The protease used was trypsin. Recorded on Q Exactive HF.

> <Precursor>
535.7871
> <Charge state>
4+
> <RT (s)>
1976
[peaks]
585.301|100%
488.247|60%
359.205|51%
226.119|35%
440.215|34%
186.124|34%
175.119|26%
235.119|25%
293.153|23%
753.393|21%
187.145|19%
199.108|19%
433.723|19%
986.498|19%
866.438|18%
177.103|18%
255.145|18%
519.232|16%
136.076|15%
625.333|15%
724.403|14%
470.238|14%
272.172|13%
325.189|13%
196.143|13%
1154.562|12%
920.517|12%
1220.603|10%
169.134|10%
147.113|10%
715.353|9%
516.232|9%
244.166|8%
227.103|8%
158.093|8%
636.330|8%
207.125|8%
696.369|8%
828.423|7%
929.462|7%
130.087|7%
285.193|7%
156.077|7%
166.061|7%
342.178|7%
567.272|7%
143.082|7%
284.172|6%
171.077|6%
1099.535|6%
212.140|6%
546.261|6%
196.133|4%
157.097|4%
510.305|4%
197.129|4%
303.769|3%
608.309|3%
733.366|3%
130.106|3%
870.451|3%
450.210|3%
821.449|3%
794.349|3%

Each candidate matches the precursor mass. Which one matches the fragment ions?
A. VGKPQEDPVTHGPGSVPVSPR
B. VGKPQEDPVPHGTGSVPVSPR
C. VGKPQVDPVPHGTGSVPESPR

Choose C, VGKPQVDPVPHGTGSVPESPR. Totals of matched b and y ions: 6 for A, 6 for B and 16 for C.

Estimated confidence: secure, 98%
Peaks accounted for: 157.097 = b2; 158.093 = y1-NH3; 169.134 = PV-CO internal; 175.119 = y1; 186.124 = GK internal; 197.129 = PV internal; 199.108 = PE-CO internal; 207.125 = PH-CO internal; 226.119 = PQ internal; 227.103 = PE internal; 235.119 = PH internal; 255.145 = y2-NH3; 272.172 = y2; 285.193 = b3; 293.153 = y5²⁺; 325.189 = PQV internal; 342.178 = y3-NH3; 359.205 = y3; 440.215 = PQVD internal; 450.210 = PHGTG internal; 470.238 = y4-H2O; 488.247 = y4; 510.305 = b5; 585.301 = y5; 724.403 = b7; 753.393 = y7-H2O; 821.449 = b8; 828.423 = y8; 920.517 = b9; 929.462 = y9; 986.498 = y10; 1220.603 = y12